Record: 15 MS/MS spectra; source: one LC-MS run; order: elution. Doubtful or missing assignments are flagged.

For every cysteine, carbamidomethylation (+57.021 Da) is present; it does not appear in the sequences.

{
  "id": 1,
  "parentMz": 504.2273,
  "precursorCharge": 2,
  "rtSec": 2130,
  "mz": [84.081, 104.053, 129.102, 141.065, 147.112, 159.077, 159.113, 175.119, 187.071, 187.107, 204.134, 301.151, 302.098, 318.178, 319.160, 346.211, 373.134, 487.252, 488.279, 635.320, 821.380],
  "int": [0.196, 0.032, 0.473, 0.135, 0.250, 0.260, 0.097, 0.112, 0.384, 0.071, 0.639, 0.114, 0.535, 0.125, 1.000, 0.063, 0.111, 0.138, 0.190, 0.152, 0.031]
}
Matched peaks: 147.11 y1 +K, 346.21 y3 +AQ, 488.28 y5 +AA, 635.32 y6 +M[Oxidation], 821.38 y8 +DA, 187.07 b2 +AD, 302.10 b3 +D, 373.13 b4 +A, 129.10 y1-18, 159.08 a2, 84.08 immonium K-17, 104.05 immonium M
Interpretation: ADDAM[Oxidation]AAAQK 99%

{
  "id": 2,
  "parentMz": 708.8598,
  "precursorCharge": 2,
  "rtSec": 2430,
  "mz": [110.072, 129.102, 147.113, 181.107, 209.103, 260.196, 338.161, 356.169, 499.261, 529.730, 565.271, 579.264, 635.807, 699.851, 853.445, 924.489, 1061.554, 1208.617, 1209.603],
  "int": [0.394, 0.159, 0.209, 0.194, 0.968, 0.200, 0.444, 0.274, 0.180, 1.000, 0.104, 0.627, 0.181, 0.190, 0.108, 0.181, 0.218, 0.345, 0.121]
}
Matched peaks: 147.11 y1 +K, 260.20 y2 +L, 853.45 y8, 924.49 y9 +A, 1061.55 y10 +H, 1208.62 y11 +F, 209.10 b2 +HA, 356.17 b3 +F, 529.73 b10^2+, 579.26 b11^2+ +V, 635.81 b12^2+ +L, 129.10 y1-18, 338.16 b3-18, 181.11 a2, 699.85 parent-18^2+, 110.07 immonium H
Interpretation: HAFHAGNHADVLK 99%

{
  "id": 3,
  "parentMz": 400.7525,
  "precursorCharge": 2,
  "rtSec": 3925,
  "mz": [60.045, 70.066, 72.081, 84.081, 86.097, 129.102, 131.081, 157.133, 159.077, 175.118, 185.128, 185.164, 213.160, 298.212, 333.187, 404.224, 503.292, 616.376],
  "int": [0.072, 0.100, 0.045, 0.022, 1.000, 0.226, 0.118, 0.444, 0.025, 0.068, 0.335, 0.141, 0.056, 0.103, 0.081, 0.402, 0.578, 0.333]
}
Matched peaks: 175.12 y1 +R, 333.19 y3 +AS, 404.22 y4 +A, 503.29 y5 +V, 616.38 y6 +I, 185.13 b2 +AL, 298.21 b3 +I, 157.13 a2, 131.08 int AS-28, 159.08 int AS, 185.16 int IV-28, 213.16 int IV, 60.05 immonium S, 72.08 immonium V, 86.10 immonium L/I
Interpretation: ALIVAASR 99%

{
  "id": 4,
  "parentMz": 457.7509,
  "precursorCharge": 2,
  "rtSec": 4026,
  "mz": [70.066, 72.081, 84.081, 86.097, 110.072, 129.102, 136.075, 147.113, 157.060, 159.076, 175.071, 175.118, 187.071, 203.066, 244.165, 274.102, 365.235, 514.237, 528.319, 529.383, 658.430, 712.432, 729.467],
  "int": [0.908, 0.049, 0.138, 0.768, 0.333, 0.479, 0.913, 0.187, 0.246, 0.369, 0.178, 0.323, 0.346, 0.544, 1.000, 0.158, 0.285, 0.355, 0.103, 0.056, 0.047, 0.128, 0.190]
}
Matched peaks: 147.11 y1 +K, 244.17 y2 +P, 528.32 y5 +NAV, 712.43 y7 +AL, 203.07 b2 +SD, 274.10 b3 +A, 129.10 y1-18, 175.07 a2, 159.08 int DA-28, 187.07 int DA, 70.07 immonium P, 72.08 immonium V, 84.08 immonium K-17, 86.10 immonium L/I
Interpretation: SDALNAVPK 99%

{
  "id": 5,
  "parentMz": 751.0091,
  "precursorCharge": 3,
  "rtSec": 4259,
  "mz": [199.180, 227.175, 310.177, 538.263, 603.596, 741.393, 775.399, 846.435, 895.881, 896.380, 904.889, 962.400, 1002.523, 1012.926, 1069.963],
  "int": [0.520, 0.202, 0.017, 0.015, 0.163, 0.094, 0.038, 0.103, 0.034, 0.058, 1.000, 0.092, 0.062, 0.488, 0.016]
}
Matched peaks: 310.18 y2 +YK, 904.89 y15^2+, 962.40 y16^2+ +D, 1012.93 y17^2+ +T, 227.18 b2 +II, 895.88 y15-18^2+, 896.38 y15-17^2+, 199.18 a2
Interpretation: IITDPCTSCHGEGRVEEYK 60%

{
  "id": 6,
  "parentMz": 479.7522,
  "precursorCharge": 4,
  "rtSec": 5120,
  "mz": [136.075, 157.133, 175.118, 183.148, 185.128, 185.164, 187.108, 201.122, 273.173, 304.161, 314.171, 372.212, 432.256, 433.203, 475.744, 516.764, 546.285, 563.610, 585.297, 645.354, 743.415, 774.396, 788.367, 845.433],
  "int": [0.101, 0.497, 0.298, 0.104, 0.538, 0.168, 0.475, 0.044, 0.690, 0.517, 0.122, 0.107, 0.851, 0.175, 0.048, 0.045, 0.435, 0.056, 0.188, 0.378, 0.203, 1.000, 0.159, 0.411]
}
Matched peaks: 175.12 y1 +R, 304.16 y2 +E, 432.26 y3 +K, 273.17 y4^2+ +I, 516.76 y9^2+, 585.30 y10^2+ +H, 788.37 y13^2+ +DQY, 563.61 y14^3+ +L, 136.08 immonium Y
Interpretation: KVLDQYHSGLDDIKER 99%

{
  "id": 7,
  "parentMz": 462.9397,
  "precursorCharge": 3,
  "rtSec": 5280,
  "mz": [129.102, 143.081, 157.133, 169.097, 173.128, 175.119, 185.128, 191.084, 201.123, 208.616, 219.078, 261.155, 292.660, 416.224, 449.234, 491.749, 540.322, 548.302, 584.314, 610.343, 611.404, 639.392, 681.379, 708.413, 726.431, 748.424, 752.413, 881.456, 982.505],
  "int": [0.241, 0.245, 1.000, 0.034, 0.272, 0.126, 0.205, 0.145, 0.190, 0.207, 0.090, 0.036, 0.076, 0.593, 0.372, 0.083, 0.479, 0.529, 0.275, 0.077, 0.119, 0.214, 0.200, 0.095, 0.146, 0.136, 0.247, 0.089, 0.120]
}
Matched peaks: 261.16 y2 +NK, 449.23 y4 +ST, 548.30 y5 +V, 748.42 y7 +SI, 540.32 b6, 639.39 b7 +V, 726.43 b8 +S, 129.10 y1-18, 708.41 b8-18
Interpretation: VRGGLGVSIVSTNK 90%
Apparently also in the isolation window: AISMTEAAANHIR/3 at m/z 462.24, with 175.12 y1, 185.13 b2, 610.34 y5, 681.38 y6, 752.41 y7, 881.46 y8, 982.51 y9

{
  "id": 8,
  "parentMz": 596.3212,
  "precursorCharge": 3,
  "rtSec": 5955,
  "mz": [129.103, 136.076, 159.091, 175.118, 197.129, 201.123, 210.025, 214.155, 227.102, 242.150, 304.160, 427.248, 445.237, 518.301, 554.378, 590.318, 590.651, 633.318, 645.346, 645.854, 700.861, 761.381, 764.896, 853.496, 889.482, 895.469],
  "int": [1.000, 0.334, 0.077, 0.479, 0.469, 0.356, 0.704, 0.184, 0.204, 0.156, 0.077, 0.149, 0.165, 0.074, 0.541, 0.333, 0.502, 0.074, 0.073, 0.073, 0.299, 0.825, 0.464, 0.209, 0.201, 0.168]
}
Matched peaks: 175.12 y1 +R, 518.30 y4 +ELT, 633.32 y5 +D, 761.38 y6 +Q, 889.48 y7 +K, 445.24 y7^2+, 645.35 y11^2+, 242.15 b2 +QL, 700.86 y12-17^2+, 764.90 y13-17^2+, 214.16 a2, 590.32 parent-18^3+, 590.65 parent-17^3+
Interpretation: QLQQGMIVKQDELTR 99%

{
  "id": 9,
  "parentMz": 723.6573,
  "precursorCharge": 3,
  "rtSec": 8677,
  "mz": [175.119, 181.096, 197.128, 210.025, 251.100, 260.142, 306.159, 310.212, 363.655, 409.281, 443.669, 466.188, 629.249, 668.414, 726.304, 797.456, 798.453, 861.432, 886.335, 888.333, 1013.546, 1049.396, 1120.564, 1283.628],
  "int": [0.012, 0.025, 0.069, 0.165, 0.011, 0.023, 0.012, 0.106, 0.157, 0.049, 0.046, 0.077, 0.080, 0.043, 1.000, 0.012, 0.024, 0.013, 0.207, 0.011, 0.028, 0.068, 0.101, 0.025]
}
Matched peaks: 175.12 y1 +R, 306.16 y2 +M, 466.19 y3 +C, 629.25 y4 +Y, 726.30 y5 +P, 363.66 y5^2+, 886.34 y6 +C, 443.67 y6^2+, 1049.40 y7 +Y, 260.14 b2 +MK, 668.41 b6, 1120.56 b10, 1283.63 b11 +Y, 197.13 int PV, 251.10 int YS, 310.21 int PVI, 409.28 int PVIV
Interpretation: MKPVIVYSSDYCPYCMR 99%

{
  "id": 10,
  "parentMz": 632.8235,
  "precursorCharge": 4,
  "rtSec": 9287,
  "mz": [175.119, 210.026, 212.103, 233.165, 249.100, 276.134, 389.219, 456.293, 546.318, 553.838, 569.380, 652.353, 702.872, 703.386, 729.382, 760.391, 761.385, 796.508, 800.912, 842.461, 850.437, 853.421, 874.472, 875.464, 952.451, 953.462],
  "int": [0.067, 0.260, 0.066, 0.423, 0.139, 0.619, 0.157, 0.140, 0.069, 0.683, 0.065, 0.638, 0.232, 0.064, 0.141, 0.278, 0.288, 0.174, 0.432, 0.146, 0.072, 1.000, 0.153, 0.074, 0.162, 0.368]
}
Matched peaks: 175.12 y1 +R, 850.44 y7, 546.32 y9^2+ +LK, 652.35 y11^2+ +PD, 702.87 y12^2+ +T, 760.39 y13^2+ +D, 853.42 y15^2+ +GE, 389.22 b3 +IFQ, 233.17 a2, 276.13 int FQ
Interpretation: IFQFSSIGEDTPDLKYKGEPTR 90%

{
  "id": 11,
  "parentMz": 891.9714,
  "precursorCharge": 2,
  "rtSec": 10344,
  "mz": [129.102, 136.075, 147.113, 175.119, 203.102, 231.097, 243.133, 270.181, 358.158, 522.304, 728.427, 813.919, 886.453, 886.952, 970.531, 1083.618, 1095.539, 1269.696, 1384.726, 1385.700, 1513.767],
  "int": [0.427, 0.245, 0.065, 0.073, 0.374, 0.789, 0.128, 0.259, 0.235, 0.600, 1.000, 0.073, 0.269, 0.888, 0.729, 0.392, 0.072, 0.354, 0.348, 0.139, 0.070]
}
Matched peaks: 147.11 y1 +K, 728.43 y6, 970.53 y8 +NQ, 1083.62 y9 +L, 1269.70 y10 +W, 1384.73 y11 +D, 1513.77 y12 +E, 813.92 y13^2+ +L, 270.18 b3 +GVL, 129.10 a2, 243.13 int LE, 358.16 int LED
Interpretation: GVLEDWLNQPENLKK 99%

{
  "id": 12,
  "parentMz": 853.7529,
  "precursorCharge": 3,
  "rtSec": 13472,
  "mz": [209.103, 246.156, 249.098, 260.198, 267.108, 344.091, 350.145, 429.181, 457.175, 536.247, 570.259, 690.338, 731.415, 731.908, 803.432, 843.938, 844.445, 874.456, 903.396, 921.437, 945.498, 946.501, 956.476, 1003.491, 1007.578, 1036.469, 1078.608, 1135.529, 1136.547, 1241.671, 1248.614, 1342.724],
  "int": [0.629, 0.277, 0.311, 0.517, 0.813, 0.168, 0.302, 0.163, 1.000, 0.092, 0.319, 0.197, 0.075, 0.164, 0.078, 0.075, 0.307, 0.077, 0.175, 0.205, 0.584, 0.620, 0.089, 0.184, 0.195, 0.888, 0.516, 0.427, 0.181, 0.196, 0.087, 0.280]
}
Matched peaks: 260.20 y2 +LK, 1007.58 y8, 1078.61 y9 +A, 1241.67 y10 +Y, 1342.72 y11 +T, 1003.49 y17^2+, 267.11 b2 +EH, 903.40 b7, 249.10 b2-18, 350.15 b3-18, 536.25 b5-18
Interpretation: EHTSVWYADGATYADYLLKDLK 90%

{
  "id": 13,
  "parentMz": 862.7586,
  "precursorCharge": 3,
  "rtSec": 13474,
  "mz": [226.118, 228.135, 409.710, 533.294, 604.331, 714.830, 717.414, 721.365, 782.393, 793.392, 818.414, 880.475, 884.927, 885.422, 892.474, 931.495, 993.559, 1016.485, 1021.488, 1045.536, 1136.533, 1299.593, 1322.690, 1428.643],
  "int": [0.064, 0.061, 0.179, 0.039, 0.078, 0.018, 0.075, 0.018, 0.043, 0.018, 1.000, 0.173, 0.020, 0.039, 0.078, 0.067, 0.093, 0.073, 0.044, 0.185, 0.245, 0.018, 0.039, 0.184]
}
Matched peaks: 721.37 y6, 818.41 y7 +P, 409.71 y7^2+, 931.50 y8 +L, 1045.54 y9 +N, 793.39 b7, 892.47 b8 +V, 1136.53 b10 +ED, 1299.59 b11 +Y, 1428.64 b12 +E, 714.83 b12^2+, 884.93 b15^2+ +LNL, 228.14 int LN, 885.42 b15^2+ isotope
Interpretation: RIGDFFGVEDYELNLPAEQFAR 90%

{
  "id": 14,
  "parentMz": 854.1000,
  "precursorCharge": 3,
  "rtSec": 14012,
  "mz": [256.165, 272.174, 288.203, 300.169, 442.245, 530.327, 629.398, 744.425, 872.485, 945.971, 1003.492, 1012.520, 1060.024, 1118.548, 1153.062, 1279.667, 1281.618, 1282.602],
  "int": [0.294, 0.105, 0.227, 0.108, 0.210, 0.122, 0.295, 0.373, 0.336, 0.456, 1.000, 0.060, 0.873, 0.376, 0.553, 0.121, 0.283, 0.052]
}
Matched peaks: 288.20 y2 +LR, 530.33 y4 +LE, 629.40 y5 +V, 744.43 y6 +D, 872.49 y7 +Q, 1118.55 y9 +DM, 1281.62 y10 +Y, 945.97 y16^2+, 1003.49 y17^2+ +D, 1060.02 y18^2+ +L, 1153.06 y19^2+ +W, 256.17 b3 +AAL, 442.25 b4 +W, 1012.52 b9, 1279.67 b12 +PGL, 272.17 int LW-28, 300.17 int LW
Interpretation: AALWLDGREPGLYDMQDVLELR 99%

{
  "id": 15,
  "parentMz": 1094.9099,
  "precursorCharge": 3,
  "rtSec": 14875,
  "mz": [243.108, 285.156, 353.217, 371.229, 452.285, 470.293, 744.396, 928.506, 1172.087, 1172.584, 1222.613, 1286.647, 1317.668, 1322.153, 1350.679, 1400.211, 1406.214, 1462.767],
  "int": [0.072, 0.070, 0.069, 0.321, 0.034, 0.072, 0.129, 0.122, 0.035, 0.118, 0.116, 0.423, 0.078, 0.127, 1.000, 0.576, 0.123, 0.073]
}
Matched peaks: 1286.65 y12, 1172.09 y22^2+, 1222.61 y23^2+ +T, 1322.15 y26^2+ +AGA, 1350.68 y27^2+ +G, 1400.21 y28^2+ +V, 371.23 b4, 353.22 b4-18, 285.16 int VGAG
Interpretation: ISVAIVGAGATGVELAAELHHAAHELAAYGLDR 60%

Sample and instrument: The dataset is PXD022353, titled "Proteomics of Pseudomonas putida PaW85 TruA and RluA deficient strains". Sampled organism(s): Pseudomonas putida KT2440. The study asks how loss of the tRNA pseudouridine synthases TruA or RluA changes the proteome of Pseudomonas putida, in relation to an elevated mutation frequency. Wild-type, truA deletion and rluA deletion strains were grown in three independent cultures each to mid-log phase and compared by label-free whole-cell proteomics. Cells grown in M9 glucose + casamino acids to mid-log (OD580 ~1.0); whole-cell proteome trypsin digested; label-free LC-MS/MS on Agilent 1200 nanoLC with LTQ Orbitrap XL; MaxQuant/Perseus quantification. The sample: strain: PaW85 (KT2440 isogenic); material: whole cells; genotype: truA deletion; medium: M9 glucose + casamino acids; time: mid-log phase. Digest: trypsin. MS/MS acquired on LTQ Orbitrap XL.